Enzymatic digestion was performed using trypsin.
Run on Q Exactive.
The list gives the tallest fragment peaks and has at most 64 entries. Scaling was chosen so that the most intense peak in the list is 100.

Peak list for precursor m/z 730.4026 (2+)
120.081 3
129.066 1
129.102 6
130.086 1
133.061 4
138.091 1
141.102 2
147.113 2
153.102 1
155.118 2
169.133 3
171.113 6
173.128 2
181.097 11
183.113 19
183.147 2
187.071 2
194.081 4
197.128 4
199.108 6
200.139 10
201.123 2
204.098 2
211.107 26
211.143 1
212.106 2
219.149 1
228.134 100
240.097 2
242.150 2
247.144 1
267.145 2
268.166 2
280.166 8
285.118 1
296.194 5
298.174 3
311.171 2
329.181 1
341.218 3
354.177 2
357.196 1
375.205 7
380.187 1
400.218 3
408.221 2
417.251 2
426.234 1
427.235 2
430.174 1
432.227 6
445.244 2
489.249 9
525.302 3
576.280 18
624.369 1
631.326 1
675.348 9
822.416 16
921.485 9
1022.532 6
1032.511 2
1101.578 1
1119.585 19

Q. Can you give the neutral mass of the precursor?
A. 1458.791 Da, calculated as (m/z − 1.00728) × 2.

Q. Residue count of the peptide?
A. 14 residues in total.

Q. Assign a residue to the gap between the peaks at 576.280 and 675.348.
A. Observed 99.068, residue mass 99.068, matched to valine (V).

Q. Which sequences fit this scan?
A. LNIPTVFVSGGPMK, confident, 99%

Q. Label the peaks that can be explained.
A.
* 120.081 = immonium F
* 129.102 = y1-H2O
* 130.086 = y1-NH3
* 147.113 = y1
* 171.113 = PT-CO internal
* 173.128 = TV-CO internal
* 181.097 = PT-H2O internal
* 183.113 = TV-H2O internal
* 183.147 = IP-CO internal
* 199.108 = PT internal
* 200.139 = a2
* 201.123 = TV internal
* 211.107 = b2-NH3
* 211.143 = IP internal
* 219.149 = VF-CO internal
* 228.134 = b2
* 247.144 = VF internal
* 280.166 = PTV-H2O internal
* 298.174 = PTV internal
* 341.218 = b3
* 357.196 = y3-H2O
* 375.205 = y3
* 426.234 = NIPT internal
* 432.227 = y4
* 445.244 = PTVF internal
* 489.249 = y5
* 576.280 = y6
* 675.348 = y7
* 822.416 = y8
* 921.485 = y9
* 1022.532 = y10
* 1101.578 = y11-H2O
* 1119.585 = y11
Further peaks fit a co-eluting peptide: GAISSIPAKEVVEQFCKPVAN/3 at m/z 729.72, with b2 129.066, y1 133.061, y2 204.098, b3 242.150, b4 329.181, y4 400.218, y6 631.326